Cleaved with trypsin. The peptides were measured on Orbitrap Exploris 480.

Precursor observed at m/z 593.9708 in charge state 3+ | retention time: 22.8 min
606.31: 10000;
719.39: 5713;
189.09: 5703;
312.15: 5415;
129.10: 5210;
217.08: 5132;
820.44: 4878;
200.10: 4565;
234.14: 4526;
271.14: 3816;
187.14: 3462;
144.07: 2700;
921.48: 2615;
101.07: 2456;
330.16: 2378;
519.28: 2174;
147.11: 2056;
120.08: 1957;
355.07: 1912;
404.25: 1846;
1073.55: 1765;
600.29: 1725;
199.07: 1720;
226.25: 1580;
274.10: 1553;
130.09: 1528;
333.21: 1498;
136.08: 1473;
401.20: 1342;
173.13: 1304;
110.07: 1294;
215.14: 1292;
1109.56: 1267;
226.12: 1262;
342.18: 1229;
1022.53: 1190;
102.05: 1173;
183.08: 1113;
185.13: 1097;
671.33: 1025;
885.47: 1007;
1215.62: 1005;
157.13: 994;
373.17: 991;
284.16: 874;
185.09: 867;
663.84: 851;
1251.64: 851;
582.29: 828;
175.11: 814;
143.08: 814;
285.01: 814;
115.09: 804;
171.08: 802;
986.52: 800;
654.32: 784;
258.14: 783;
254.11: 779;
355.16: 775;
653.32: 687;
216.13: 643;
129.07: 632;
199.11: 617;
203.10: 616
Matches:
- DTIAQAASTTTISDAVSK (prob. 99%)
Mods: none
Molecular formula: C73H126N20O31
Calculated mass: 1778.8898 Da
Precursor error: +0.4 ppm
Share of listed intensity explained: 78%
Bonds covered: 16 of 17
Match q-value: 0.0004
Observed mass: 1778.891 Da
Order not fixed by the main ion series: D1-T2
Explained peaks:
- 606.31: y6
- 719.39: y7
- 189.09: a2
- 312.15: b3-H2O
- 129.10: y1-H2O
- 217.08: b2
- 820.44: y8
- 200.10: int AQ
- 234.14: y2
- 271.14: int AQA
- 187.14: int TI-CO
- 921.48: y9
- 101.07: imm(Q)
- 330.16: b3
- 519.28: y5
- 147.11: y1
- 404.25: y4
- 600.29: b6
- 199.07: b2-H2O
- 274.10: int SDA
- 130.09: y1-NH3
- 333.21: y3
- 401.20: b4
- 215.14: int TI
- 1109.56: y11
- 342.18: int AQAA
- 1022.53: y10
- 185.13: int IA
- 671.33: b7
- 157.13: int IA-CO
- 373.17: int SDAV
- 185.09: int TT-H2O
- 1251.64: y13
- 582.29: b6-H2O
- 175.11: int TT-CO
- 143.08: int AA
- 115.09: int AA-CO
- 258.14: int AVS
- 653.32: b7-H2O
- 216.13: y2-H2O
- 203.10: int TT